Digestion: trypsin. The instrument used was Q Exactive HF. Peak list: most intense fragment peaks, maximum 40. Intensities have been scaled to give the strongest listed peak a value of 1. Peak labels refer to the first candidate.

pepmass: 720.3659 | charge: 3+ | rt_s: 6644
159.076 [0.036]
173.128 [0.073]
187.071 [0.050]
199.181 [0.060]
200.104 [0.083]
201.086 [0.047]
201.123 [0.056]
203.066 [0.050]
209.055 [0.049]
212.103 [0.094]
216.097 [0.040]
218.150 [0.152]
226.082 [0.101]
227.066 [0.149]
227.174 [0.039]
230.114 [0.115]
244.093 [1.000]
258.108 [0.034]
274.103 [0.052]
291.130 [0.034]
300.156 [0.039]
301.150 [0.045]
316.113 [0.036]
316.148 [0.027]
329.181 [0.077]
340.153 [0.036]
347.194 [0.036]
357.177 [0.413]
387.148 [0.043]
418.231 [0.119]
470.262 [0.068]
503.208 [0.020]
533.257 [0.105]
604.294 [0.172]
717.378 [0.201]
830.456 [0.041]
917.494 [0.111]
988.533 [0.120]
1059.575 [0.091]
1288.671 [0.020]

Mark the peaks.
{"218.150": "y2 +AK", "347.194": "y3 +E", "418.231": "y4 +A", "533.257": "y5 +D", "604.294": "y6 +A", "717.378": "y7 +L", "830.456": "y8 +I", "917.494": "y9 +S", "988.533": "y10 +A", "1059.575": "y11 +A", "1288.671": "y13 +TQ", "244.093": "b2 +DQ", "357.177": "b3 +L", "470.262": "b4 +I", "201.123": "y2-NH3", "226.082": "b2-H2O", "227.066": "b2-NH3", "340.153": "b3-NH3", "216.097": "a2", "329.181": "a3", "159.076": "int(AS)", "187.071": "int(DA)", "199.181": "int(LI-CO)", "200.104": "int(AQ)", "201.086": "int(AE)", "203.066": "int(SD)", "212.103": "int(QT-H2O)", "227.174": "int(LI)", "230.114": "int(QT)", "258.108": "int(ADA)", "274.103": "int(SDA)", "300.156": "int(LAD)", "301.150": "int(AQT)", "316.113": "int(DAE)", "316.148": "int(ISD)", "387.148": "int(ADAE)"}

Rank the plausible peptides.
DQLISDAQTQAASILADAEAK
Conf.: 99%

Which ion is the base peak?
At m/z 244.093 the ion is b2, which denotes the first 2 residues (DQ), charge 1+.